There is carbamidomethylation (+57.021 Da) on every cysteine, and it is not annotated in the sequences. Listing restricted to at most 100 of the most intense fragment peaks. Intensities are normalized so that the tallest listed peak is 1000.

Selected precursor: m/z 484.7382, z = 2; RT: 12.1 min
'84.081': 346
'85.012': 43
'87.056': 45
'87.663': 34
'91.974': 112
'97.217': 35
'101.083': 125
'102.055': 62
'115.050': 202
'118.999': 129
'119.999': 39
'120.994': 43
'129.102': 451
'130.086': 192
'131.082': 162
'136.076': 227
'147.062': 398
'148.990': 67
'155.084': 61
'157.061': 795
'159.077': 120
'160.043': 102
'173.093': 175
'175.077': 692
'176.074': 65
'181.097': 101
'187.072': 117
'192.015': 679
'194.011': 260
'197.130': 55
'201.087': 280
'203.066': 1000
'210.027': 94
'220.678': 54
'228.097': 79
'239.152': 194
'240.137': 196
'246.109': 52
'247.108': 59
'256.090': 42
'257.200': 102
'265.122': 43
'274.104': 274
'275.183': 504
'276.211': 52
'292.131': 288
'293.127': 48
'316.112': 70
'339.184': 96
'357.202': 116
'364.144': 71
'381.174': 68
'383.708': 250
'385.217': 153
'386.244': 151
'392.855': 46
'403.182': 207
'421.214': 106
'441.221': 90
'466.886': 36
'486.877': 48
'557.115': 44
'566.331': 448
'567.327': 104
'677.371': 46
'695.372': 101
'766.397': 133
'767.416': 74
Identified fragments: 203.066 [b2], 129.102 [y1-H2O], 566.331 [y4], 84.081 [imm. K-NH3], 274.104 [b3], 383.708 [y6++], 136.076 [imm. Y], 130.086 [y1-NH3], 386.244 [y3-NH3], 695.372 [y5], 339.184 [y5-H2O++], 441.221 [y7++], 316.112 [DAE internal], 102.055 [imm. E], 246.109 [a3], 256.090 [b3-H2O]
Match: SDAEYQKK
Est. probability: 0.99
Also possible: none found
PTMs: none; Chemical formula: C41H65N11O16; Theoretical neutral mass: 967.4611 Da; Error: +0.8 ppm; Taxon: Streptococcus pneumoniae

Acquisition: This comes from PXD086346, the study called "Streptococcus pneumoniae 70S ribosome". Source species: Streptococcus pneumoniae TIGR4. Sample conditions: strain: TIGR4; material: purified 70S ribosome; genotype: wild type; extract: in-gel trypsin digest, three gel slices. Proteolytic enzyme: trypsin. The measurements were made on Q Exactive HF.